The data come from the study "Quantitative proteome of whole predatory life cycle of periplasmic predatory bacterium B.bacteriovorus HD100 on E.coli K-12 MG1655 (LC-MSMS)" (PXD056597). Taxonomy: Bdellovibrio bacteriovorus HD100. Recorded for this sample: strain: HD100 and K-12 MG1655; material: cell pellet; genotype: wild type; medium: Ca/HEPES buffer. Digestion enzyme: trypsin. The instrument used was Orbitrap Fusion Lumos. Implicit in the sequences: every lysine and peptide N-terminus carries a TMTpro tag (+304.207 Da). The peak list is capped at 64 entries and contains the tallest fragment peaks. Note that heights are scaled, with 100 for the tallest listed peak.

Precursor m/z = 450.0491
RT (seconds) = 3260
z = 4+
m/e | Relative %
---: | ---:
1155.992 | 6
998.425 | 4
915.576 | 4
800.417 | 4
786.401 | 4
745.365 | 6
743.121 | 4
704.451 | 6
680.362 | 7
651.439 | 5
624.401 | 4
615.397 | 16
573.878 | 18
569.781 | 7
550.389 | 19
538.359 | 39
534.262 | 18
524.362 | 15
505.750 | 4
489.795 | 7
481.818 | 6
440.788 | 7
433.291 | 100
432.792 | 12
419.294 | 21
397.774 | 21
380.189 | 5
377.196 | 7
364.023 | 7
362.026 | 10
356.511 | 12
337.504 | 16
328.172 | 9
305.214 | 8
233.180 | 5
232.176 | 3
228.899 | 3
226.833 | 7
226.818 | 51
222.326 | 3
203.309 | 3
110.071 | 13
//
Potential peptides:
1. GKAPLATVK - 0.99
Modified residues: only the fixed ones; Mass error: -1.8 ppm; Matched intensity: 46%; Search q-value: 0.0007; Protein: Trigger factor (tig, Q6MH01); Taxon: Bdellovibrio bacteriovorus; Order not shown by the fragments: G1-K2, V8-K9
Explained peaks:
m/z 305.214: cleaved tag
m/z 397.774: b2++
m/z 433.291: b3++
m/z 481.818: b4++
m/z 538.359: b5++
m/z 550.389: y2
m/z 573.878: b6++
m/z 615.397: b7-H2O++
m/z 624.401: b7++
m/z 651.439: y3
m/z 915.576: y6-NH3